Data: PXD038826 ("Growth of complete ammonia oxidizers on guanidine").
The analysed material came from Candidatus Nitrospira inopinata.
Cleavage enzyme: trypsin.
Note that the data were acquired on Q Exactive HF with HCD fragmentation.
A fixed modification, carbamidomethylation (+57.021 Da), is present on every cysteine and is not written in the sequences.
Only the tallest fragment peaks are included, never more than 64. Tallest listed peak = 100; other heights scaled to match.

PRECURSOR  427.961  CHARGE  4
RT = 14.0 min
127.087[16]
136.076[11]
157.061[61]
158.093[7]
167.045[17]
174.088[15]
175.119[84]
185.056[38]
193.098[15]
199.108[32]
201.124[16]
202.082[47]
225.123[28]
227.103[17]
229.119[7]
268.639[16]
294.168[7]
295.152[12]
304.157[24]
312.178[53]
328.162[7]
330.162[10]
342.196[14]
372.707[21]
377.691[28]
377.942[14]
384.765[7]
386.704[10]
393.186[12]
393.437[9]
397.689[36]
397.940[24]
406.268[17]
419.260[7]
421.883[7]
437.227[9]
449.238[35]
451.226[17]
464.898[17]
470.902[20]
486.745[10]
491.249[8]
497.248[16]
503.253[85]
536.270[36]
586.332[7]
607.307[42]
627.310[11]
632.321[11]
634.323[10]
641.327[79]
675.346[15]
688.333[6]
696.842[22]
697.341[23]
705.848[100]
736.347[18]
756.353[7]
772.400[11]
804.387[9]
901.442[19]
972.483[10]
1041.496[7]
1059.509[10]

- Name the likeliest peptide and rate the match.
  SNPEFRELEASHHR
Reliability: 99%
Alternatives: none

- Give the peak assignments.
  y1-17 = 158.093, a2 = 174.088, y1 = 175.119, b2-17 = 185.056, int PE-28 = 199.108, b2 = 202.082, y3(2+) = 225.123, int PE = 227.103, y4(2+) = 268.639, y2-18 = 294.168, y2-17 = 295.152, y5(2+) = 304.157, y2 = 312.178, y12(4+) = 377.691, y12(4+)+i = 377.942, y3 = 449.238, y11(3+) = 470.902, y12(3+) = 503.253, y4 = 536.270, y5 = 607.307, y10-18(2+) = 632.321, y10(2+) = 641.327, y11-18(2+) = 696.842, y11-17(2+) = 697.341, y11(2+) = 705.848, y6 = 736.347, int PEFREL = 772.400